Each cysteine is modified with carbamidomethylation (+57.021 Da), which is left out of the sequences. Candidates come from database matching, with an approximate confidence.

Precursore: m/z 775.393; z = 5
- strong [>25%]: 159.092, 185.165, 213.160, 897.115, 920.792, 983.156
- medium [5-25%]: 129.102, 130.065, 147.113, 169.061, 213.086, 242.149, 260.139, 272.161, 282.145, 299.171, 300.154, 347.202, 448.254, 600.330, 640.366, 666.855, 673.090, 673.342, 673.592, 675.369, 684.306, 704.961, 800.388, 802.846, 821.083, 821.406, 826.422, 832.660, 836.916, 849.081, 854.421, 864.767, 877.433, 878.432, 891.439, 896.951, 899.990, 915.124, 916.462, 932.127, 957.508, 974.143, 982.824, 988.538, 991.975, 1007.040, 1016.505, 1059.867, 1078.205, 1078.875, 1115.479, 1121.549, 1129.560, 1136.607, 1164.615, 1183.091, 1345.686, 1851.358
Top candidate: LVEGLQGQTWAPDWVEELREADRQKEQTFREK as its M+1 isotope
How sure: strong
Modified residues: none; Matched intensity: 54%; From protein: 2-hydroxyacyl-CoA lyase 2 (ILVBL, A1L0T0); Location: 405-436
Peak annotations: {"129.102": "y1-18", "147.113": "y1", "159.092": "W immonium", "185.165": "a2", "213.086": "int. PD", "213.160": "b2", "242.149": "int. LQ", "282.145": "int. EGL-18", "299.171": "int. GLQ", "300.154": "int. EGL", "640.366": "b6", "666.855": "y10-17(2+)", "675.369": "y10(2+)", "826.422": "y19(3+)", "864.767": "y20(3+)", "897.115": "y21(3+)", "920.792": "y22(3+)", "982.824": "y23(3+)", "983.156": "y23(3+)+i", "1016.505": "y24(3+)", "1078.205": "y26(3+)"}

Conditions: Source species: Homo sapiens. Protein digestion was performed with trypsin. Fragmented using HCD.